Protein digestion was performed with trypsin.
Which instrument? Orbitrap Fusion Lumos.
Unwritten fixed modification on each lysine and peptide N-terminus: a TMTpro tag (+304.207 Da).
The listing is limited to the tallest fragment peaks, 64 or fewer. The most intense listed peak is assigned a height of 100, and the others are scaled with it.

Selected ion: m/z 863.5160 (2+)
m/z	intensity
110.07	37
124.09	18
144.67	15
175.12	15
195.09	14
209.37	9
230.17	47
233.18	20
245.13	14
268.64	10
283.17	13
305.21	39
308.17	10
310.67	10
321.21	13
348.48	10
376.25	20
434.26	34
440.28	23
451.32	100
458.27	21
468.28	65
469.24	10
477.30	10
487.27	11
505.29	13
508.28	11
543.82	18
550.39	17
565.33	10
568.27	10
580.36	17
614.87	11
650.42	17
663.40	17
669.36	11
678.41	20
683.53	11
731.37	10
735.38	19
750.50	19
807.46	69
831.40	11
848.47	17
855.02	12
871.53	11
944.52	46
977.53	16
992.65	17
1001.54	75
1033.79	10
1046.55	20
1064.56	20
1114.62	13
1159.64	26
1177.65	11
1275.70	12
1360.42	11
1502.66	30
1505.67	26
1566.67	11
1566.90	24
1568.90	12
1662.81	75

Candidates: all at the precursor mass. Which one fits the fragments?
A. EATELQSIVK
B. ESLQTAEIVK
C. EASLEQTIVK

A

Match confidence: almost certain
What each peak is:
ion	m/z
y1	451.32
y2	550.39
y4	750.50
b1	434.26
b2	505.29
b4	735.38
b5	848.47
a2	477.30
whole tag	305.21